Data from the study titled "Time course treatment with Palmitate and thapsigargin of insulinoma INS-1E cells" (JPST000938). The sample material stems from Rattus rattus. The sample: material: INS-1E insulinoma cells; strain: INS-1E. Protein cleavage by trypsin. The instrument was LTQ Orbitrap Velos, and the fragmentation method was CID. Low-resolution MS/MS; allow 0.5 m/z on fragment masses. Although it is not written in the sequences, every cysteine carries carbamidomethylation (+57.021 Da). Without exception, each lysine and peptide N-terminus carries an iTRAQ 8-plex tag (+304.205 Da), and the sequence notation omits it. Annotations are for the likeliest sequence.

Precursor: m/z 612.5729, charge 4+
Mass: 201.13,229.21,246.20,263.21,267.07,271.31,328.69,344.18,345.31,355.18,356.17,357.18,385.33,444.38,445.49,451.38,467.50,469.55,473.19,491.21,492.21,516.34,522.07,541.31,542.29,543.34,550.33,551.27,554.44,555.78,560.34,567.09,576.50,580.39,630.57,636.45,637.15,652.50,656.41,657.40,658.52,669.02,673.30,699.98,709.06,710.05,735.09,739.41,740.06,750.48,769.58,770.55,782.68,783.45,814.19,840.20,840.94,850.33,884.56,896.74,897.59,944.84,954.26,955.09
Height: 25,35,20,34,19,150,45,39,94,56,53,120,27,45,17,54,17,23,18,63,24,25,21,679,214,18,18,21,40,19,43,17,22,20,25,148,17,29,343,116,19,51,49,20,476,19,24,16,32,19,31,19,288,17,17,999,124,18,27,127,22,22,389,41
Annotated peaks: y2-NH3 = 229.21 | y5^2 = 271.31 | y3 = 345.31 | y7^2 = 385.33 | y4 = 444.38 | y4 iso1 = 445.49 | y9^2 = 516.34 | y5 = 541.31 | y5 iso1 = 542.29 | y11^2 = 630.57 | b9^2 = 652.50 | y6 = 656.41 | y6 iso1 = 657.40 | b10^2 = 709.06 | y7 = 769.58 | y7 iso1 = 770.55 | b11^2 = 782.68 | b12^2 = 840.20 | y15-NH3^2 or y15-H2O^2 = 840.94 | y8 = 884.56 | b13^2 = 896.74 | b14^2 = 954.26
Putative peptide: QETSLTSHDLFDIDPVVAR (confidence 0.99)
Formula: C100[13C]7H171N28[15N]O36; Calculated monoisotopic mass: 2446.2647 Da; Precursor error: -0.9 ppm; Cleavages seen: 9 of 18; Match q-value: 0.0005; Protein: E3 ubiquitin-protein ligase TRIP12 (Trip12, F1LP64); Position in protein: 1762-1780; Precursor neutral mass: 2446.262 Da; Residues whose order the peaks leave open: Q1-H8, V17-R19